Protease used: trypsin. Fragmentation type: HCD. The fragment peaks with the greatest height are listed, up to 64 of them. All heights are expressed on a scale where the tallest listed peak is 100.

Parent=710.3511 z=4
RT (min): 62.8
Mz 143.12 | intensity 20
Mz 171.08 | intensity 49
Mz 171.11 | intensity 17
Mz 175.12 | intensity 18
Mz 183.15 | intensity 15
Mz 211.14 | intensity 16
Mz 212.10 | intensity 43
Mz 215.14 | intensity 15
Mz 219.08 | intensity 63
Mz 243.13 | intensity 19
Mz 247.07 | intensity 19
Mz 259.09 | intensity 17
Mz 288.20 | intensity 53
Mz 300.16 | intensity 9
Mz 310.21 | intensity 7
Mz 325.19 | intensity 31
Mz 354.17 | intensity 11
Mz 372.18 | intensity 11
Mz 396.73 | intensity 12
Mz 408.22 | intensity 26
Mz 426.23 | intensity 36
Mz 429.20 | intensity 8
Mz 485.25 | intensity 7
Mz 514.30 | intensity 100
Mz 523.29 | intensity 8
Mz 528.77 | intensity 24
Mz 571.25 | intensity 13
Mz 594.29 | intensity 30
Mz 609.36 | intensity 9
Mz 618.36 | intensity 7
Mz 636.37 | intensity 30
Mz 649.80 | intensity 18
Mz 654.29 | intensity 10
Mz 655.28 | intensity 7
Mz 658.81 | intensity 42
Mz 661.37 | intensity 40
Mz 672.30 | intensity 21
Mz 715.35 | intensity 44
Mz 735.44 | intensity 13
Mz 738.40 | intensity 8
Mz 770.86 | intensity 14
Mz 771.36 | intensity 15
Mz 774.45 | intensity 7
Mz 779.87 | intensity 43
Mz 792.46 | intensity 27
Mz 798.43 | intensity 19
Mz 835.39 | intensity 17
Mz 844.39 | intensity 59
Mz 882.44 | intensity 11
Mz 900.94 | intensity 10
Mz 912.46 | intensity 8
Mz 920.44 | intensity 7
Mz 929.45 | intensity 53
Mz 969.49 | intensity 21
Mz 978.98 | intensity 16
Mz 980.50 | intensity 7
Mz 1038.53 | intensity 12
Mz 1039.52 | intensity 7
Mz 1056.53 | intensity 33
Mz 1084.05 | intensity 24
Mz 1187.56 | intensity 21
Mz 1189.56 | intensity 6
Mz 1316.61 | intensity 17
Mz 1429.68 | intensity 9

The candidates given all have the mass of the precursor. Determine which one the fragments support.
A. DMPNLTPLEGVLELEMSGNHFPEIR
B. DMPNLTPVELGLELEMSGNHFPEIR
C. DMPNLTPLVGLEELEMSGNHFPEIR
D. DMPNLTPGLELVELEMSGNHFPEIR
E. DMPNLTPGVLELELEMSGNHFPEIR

Option C.

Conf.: firm
Fragment annotation:
143.12: int. GL-CO
171.11: int. GL
175.12: y1
183.15: int. PL-CO
211.14: int. PL
212.10: int. PN
215.14: int. LT
219.08: a2
243.13: int. LE
247.07: b2
259.09: int. EE
288.20: y2
300.16: int. GLE
310.21: int. PLV
325.19: int. PNL
354.17: int. LEE-H2O
372.18: int. LEE
426.23: int. PNLT
429.20: int. GLEE
514.30: y4
528.77: y9++
571.25: b5
594.29: y10++
609.36: int. PLVGLE
636.37: int. PNLTPL
649.80: y11-H2O++
654.29: b6-H2O
658.81: y11++
661.37: y5
672.30: b6
715.35: y12++
770.86: y13-H2O++
771.36: y13-NH3++
779.87: y13++
798.43: y6
835.39: y14-H2O++
844.39: y14++
882.44: b8
900.94: y15++
912.46: y7
920.44: y16-H2O++
929.45: y16++
969.49: y8
978.98: y17++
1038.53: b10
1056.53: y9
1084.05: y19++
1187.56: y10
1316.61: y11
1429.68: y12